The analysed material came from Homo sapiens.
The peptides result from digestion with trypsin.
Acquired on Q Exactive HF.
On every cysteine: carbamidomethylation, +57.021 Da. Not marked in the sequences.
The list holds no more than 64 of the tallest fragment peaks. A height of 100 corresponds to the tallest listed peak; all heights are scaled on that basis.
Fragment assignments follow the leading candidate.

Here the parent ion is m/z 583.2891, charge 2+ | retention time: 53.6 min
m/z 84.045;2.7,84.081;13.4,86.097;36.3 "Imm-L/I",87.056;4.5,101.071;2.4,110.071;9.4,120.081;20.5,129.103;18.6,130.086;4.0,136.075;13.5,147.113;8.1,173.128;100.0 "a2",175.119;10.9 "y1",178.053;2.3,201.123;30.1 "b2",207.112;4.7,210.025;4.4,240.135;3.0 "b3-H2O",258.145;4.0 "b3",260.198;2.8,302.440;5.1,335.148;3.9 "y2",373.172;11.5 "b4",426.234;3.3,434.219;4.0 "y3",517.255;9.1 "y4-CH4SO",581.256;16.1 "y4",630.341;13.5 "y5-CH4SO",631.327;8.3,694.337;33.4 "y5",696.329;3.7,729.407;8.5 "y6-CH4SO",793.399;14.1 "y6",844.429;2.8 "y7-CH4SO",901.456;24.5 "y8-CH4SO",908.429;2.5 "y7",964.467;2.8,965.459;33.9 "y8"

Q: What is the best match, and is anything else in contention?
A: SLGN(+0.98)VIM(+15.99)VCR [confident, 99%]